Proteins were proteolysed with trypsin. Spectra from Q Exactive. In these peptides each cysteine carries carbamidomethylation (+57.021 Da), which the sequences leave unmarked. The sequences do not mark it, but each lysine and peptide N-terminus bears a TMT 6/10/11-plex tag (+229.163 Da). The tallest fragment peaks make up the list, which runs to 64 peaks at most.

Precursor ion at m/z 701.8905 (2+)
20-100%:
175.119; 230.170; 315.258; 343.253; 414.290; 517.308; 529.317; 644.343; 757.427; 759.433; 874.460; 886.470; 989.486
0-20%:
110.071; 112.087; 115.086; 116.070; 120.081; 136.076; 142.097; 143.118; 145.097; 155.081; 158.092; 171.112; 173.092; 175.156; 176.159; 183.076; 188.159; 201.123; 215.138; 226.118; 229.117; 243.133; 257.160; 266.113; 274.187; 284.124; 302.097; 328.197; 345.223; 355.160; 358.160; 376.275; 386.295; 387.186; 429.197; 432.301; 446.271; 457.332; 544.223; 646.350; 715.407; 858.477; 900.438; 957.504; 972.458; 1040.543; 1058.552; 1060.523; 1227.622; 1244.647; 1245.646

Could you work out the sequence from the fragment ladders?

Precursor at m/z 701.8905 and 2+, hence neutral mass 1401.766 Da.

y ladder from the C-terminus, baseline water + proton = 19.018:
y1 175.119: +156.101 = R
y2 274.187: +99.068 = V
y3 345.223: +71.036 = A
y4 446.271: +101.048 = T
y5 517.308: +71.037 = A
y6 646.350: +129.042 = E
y7 759.433: +113.083 = L/I
y8 874.460: +115.027 = D
y9 989.486: +115.026 = perhaps D
y10 1060.523: +71.037 = A
The gap from the last y ion to the whole peptide (MH+) is 342.25, which corresponds to L/I with the terminal +229.16

b ions in order from the N-terminus, measured from a proton (1.007):
b1 343.253: +342.246 = L/I with the terminal +229.16
b2 414.290: +71.037 = A
b3 529.317: +115.027 = perhaps D
b4 644.343: +115.026 = D
b5 757.427: +113.084 = L/I
b6 886.470: +129.043 = E
b7 957.504: +71.034 = A
b8 1058.552: +101.048 = T
Last b -> MH+ - H2O (whole peptide): 326.21 = a stretch of undetermined residues

That gives LA{115.027}DLEATAVR; these steps do not settle the rest. Each L may be isoleucine.

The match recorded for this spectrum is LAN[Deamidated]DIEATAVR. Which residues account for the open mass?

- N[Deamidated]: calculated 115.027, observed 115.027
Its calculated mass is 1401.767 Da, and the precursor gives 1401.766.

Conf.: very strong, 99%
Ion assignments:
175.12	y1 +R
274.19	y2 +V
345.22	y3 +A
446.27	y4 +T
517.31	y5 +A
646.35	y6 +E
759.43	y7 +I
874.46	y8 +D
989.49	y9 +N[Deamidated]
1060.52	y10 +A
343.25	b1 +L
414.29	b2 +A
529.32	b3 +N[Deamidated]
644.34	b4 +D
757.43	b5 +I
886.47	b6 +E
957.50	b7 +A
1058.55	b8 +T
158.09	y1-NH3
257.16	y2-NH3
328.20	y3-NH3
972.46	y9-NH3
1040.54	b8-H2O
315.26	a1
386.30	a2
858.48	a6
143.12	internal AV-CO
145.10	internal AT-CO
155.08	internal AT-H2O
171.11	internal AV
173.09	internal AT
201.12	internal DI-CO
215.14	internal IE-CO
229.12	internal DI
243.13	internal IE
302.10	internal AN[Deamidated]D
358.16	internal DIE
429.20	internal DIEA
112.09	imm. R-NH3
230.17	intact tag